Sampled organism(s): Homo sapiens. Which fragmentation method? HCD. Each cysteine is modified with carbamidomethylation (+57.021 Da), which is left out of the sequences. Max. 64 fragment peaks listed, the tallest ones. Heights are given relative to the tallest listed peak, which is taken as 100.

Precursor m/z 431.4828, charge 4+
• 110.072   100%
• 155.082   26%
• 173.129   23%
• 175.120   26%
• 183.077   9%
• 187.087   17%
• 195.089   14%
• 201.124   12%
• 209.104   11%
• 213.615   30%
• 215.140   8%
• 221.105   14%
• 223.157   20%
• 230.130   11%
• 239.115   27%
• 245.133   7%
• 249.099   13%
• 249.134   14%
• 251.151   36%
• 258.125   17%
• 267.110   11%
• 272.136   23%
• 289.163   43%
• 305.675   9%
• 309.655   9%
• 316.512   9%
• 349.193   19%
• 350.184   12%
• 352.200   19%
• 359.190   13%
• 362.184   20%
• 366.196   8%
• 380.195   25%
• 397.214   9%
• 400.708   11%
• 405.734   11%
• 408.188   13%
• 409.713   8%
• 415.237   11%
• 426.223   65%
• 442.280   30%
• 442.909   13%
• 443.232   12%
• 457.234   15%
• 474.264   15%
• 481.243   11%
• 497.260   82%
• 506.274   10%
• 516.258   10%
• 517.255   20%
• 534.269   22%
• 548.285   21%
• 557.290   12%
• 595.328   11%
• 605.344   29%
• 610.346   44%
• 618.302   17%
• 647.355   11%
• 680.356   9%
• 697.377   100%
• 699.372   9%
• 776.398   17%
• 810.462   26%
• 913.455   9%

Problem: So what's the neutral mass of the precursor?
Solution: 1721.902 Da; that is (m/z − 1.00728) times 4.

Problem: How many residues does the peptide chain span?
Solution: Peptide length = 15 residues.

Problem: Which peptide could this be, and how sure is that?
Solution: (-17.03)-QALTHLEHLSLAHNR, very strong

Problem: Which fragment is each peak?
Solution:
- 110.072: imm. H
- 155.082: a2
- 173.129: int(LS-28)
- 175.120: y1
- 183.077: b2
- 201.124: int(LS)
- 209.104: int(AH)
- 213.615: y3(2+)
- 215.140: int(LT)
- 221.105: int(TH-18)
- 223.157: int(HL-28)
- 239.115: int(TH)
- 249.099: int(EH-18)
- 249.134: y4(2+)
- 251.151: int(HL)
- 267.110: int(EH)
- 272.136: y2-17
- 289.163: y2
- 305.675: y5(2+)
- 316.512: y8(3+)
- 349.193: y6(2+)
- 352.200: int(LTH)
- 362.184: int(HLE-18)
- 380.195: int(HLE)
- 397.214: b4
- 405.734: y7(2+)
- 426.223: y3
- 442.909: y11(3+)
- 457.234: b8(2+)
- 474.264: y8(2+)
- 481.243: int(THLE)
- 497.260: y4
- 506.274: a5
- 516.258: b5-18
- 517.255: int(HLEH)
- 534.269: b5
- 548.285: b10-18(2+)
- 557.290: b10(2+)
- 595.328: y10(2+)
- 610.346: y5
- 647.355: b6
- 680.356: y6-17
- 697.377: y6
- 776.398: b7
- 810.462: y7
- 913.455: b8